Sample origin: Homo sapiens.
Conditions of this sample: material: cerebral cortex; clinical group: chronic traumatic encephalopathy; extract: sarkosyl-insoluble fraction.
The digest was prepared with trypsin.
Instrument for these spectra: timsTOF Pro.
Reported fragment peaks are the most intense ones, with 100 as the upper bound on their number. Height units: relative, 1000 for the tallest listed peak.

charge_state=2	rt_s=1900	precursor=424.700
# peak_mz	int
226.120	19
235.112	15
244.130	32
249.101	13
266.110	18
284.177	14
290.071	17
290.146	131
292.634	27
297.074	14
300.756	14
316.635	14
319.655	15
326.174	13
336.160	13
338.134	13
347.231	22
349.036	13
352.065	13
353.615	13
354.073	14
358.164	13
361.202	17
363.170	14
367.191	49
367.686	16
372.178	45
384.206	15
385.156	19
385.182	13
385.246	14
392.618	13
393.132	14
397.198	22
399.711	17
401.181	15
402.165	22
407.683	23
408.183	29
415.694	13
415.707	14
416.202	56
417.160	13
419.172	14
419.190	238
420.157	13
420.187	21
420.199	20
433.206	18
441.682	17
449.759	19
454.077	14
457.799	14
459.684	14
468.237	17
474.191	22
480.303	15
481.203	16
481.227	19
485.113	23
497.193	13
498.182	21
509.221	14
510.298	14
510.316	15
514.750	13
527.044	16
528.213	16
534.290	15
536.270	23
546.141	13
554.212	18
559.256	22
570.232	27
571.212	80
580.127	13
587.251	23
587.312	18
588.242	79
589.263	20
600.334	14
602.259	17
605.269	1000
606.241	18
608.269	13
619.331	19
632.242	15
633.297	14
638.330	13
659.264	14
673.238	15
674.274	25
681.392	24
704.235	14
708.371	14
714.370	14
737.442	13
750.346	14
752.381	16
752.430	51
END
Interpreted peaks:
419.190 → y3 +DER
605.269 → y4 +W
244.130 → b3 +AAT
674.274 → b6 +WDE
401.181 → y3-18
402.165 → y3-17
587.251 → y4-18
588.242 → y4-17
226.120 → b3-18
415.694 → parent-18(2+)
Best match: AATWDER
Confidence: 35%